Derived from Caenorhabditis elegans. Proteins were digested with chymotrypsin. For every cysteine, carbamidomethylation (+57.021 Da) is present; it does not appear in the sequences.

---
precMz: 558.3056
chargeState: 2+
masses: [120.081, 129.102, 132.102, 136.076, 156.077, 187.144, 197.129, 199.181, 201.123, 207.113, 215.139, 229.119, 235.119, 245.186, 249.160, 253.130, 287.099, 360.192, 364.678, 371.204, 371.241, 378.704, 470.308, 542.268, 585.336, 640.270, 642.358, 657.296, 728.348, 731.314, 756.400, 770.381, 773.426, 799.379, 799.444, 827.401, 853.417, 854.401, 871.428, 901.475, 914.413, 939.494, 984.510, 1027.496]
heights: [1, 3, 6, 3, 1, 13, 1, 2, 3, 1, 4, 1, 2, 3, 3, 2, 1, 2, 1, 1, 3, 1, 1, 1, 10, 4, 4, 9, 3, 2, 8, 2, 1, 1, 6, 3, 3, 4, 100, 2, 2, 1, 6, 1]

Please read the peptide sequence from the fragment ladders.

The precursor at m/z 558.3056 with charge 2+ has a neutral mass of 1114.597 Da.

Here is the y series, read from the C-terminus and starting from water plus a proton (19.018):
y1 132.102: +113.084 = L/I
y2 245.186: +113.084 = L/I
y? 901.475: +656.289 = a gap that this step does not resolve
Subtract the last y ion from the whole peptide (MH+): 214.13 = possibly L/I + T

Stepping through the b ions from the N-terminus, beginning from a proton (1.007):
b2 215.139: +214.132 = possibly L/I + T
b3 371.241: +156.102 = R
b4 470.308: +99.067 = V
b5 585.336: +115.028 = D
b6 642.358: +57.022 = G
b7 756.400: +114.042 = N
b8 871.428: +115.028 = D
b9 984.510: +113.082 = L/I
Beyond the last b ion, up to the whole peptide (MH+, less water): 113.08 = L/I

Result: (214.132 Da)RVDGNDLL, incomplete where a mass is shown. L is written for L/I.

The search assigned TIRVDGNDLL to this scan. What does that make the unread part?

214.132 = TI (calculated 214.132)
Its calculated mass is 1114.598 Da, and the precursor gives 1114.597.

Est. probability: 99%
Peak annotations: 132.102 is y1, 187.144 is a2, 197.129 is b2-H2O, 201.123 is int. DL-CO, 215.139 is b2, 229.119 is int. DL, 245.186 is y2, 287.099 is int. DGN, 371.204 is int. RVD, 371.241 is b3, 378.704 is b7++, 470.308 is b4, 585.336 is b5, 642.358 is b6, 728.348 is y7-NH3, 756.400 is b7, 853.417 is b8-H2O, 854.401 is b8-NH3, 871.428 is b8, 901.475 is y8, 984.510 is b9